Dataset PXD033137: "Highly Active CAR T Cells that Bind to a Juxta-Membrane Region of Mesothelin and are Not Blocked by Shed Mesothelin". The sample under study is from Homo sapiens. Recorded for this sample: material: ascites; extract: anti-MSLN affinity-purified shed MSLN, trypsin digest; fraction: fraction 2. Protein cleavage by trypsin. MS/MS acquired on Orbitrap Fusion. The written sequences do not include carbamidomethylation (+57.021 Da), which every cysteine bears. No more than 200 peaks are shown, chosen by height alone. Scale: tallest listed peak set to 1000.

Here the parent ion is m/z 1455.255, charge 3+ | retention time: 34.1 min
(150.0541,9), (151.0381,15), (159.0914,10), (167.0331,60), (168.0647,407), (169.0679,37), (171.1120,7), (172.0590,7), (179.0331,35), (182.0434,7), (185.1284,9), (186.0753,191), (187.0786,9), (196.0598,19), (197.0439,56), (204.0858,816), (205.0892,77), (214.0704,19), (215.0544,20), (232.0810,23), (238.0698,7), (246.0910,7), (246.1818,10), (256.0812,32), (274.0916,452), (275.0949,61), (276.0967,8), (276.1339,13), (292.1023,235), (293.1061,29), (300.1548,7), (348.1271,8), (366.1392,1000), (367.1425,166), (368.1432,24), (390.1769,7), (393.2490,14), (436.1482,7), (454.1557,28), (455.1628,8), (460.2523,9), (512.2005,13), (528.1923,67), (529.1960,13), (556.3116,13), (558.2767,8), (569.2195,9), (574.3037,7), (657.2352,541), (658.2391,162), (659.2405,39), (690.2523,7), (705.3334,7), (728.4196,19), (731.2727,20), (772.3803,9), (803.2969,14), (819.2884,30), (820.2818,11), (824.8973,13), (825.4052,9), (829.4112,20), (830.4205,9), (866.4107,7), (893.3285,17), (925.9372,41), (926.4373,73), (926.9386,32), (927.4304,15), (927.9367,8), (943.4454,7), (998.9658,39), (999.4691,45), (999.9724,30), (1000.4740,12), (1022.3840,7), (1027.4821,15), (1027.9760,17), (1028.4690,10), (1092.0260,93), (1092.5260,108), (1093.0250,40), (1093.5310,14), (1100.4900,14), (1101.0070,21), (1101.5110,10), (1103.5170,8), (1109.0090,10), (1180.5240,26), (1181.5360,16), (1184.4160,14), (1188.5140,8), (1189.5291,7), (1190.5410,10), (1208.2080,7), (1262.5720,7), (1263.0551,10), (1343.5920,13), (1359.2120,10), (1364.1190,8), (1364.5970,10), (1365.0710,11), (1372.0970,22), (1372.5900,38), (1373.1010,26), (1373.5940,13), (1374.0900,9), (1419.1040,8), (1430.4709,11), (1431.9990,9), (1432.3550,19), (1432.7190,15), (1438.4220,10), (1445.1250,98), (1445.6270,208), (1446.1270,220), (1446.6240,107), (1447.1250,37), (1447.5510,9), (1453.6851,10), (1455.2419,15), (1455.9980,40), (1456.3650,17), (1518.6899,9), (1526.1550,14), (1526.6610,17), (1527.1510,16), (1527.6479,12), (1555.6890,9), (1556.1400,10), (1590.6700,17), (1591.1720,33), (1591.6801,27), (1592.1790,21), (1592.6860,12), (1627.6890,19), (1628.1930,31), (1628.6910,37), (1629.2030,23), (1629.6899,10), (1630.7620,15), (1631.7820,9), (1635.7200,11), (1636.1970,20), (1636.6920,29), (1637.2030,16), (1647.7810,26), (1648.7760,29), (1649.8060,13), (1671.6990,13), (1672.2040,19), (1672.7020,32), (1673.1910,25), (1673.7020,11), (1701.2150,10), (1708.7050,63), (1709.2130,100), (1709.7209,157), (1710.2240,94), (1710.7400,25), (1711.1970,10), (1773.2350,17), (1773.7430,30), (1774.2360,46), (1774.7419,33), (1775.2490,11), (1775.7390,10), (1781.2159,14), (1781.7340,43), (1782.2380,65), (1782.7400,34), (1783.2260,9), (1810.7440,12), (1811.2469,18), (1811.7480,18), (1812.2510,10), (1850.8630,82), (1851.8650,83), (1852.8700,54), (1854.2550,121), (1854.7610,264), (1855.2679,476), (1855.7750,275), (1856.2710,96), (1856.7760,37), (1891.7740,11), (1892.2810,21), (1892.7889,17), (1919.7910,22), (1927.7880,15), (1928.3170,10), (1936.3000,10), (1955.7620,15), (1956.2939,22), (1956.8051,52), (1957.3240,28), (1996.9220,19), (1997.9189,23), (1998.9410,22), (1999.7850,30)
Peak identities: 168.0647 = HexNAc-2H2O oxonium, 169.0679 = HexNAc-2H2O oxonium isotope, 186.0753 = HexNAc-H2O oxonium, 187.0786 = HexNAc-H2O oxonium isotope, 204.0858 = HexNAc oxonium, 205.0892 = HexNAc oxonium isotope, 246.0910 = int NM, 274.0916 = NeuAc-H2O oxonium, 275.0949 = NeuAc-H2O oxonium isotope, 276.0967 = NeuAc-H2O oxonium 2nd isotope, 276.1339 = int FQ, 292.1023 = NeuAc oxonium, 293.1061 = NeuAc oxonium isotope, 366.1392 = HexHexNAc oxonium, 367.1425 = HexHexNAc oxonium isotope, 368.1432 = HexHexNAc oxonium 2nd isotope, 390.1769 = int FQN, 393.2490 = y(3), 512.2005 = HexHexNAcFuc oxonium, 528.1923 = Hex2HexNAc oxonium, 529.1960 = Hex2HexNAc oxonium isotope, 556.3116 = y(4), 657.2352 = HexHexNAcNeuAc oxonium, 658.2391 = HexHexNAcNeuAc oxonium isotope, 659.2405 = HexHexNAcNeuAc oxonium 2nd isotope, 829.4112 = y(7), 830.4205 = y(7) isotope, 925.9372 = Y1²⁺, 926.4373 = y(8)-NH3, 998.9658 = Y1+Fuc²⁺, 999.4691 = Y1+Fuc²⁺ isotope, 999.9724 = Y1+Fuc²⁺ 2nd isotope, 1000.4740 = Y1+Fuc²⁺ 3rd isotope, 1027.4821 = Y2²⁺, 1027.9760 = Y2²⁺ isotope, 1028.4690 = Y2²⁺ 2nd isotope, 1100.4900 = Y2+Fuc²⁺, 1445.6270 = y(12)-H2O, 1446.6240 = y(12)-H2O isotope, 1647.7810 = Y0, 1648.7760 = Y0 isotope, 1850.8630 = Y1, 1851.8650 = Y1 isotope, 1852.8700 = Y1 2nd isotope, 1996.9220 = Y1+Fuc, 1997.9189 = Y1+Fuc isotope
Suggested sequence: LAFQNMN(HexNAc5Hex6Fuc1NeuAc2)GSEYFVK (0.90)
Mods: an N-glycan of composition HexNAc5Hex6Fuc1NeuAc2 on N7
Elemental formula: C179H279N25O97S
Share of listed intensity explained: 54%
Bond coverage: 3 of 13
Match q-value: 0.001
Species: Homo sapiens
Residues the ladder does not order: L1-N7, G8-E10, F12-K14